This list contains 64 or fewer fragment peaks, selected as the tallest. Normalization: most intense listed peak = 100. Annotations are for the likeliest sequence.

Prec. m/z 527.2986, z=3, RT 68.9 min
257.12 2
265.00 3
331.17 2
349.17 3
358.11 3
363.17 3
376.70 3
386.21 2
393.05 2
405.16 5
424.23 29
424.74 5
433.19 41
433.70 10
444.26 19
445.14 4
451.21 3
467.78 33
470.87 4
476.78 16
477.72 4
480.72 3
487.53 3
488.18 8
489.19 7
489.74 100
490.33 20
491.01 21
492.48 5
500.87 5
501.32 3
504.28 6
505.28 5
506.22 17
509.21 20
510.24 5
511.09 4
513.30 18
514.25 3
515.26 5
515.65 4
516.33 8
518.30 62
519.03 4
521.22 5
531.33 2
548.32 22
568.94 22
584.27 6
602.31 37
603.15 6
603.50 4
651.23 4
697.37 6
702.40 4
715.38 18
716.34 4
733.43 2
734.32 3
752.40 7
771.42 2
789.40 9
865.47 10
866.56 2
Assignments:
y4	444.26
y5	531.33
y6	602.31
y7	715.38
b4	752.40
b5	865.47
b5++	433.19
b6++	489.74
b8++	568.94
y5-H2O	513.30
y4 isotope	445.14
y6 isotope	603.15
y7 isotope	716.34
b5 isotope	866.56
Best match: (tmtpro)-SVC(cam)TLLASPTAR
Confidence in the match: 0.99
PTMs: a TMTpro tag on the N-terminus and carbamidomethylation on C3; Matched intensity: 41%; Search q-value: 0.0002; Species: Streptomyces formicae

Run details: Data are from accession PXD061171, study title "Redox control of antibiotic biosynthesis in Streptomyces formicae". Organism of origin: Streptomyces formicae. Digested with trypsin. The fragmentation method was CID, and the measurements were made on Orbitrap Eclipse. Fragments were measured at unit resolution, so match them within 0.5 m/z.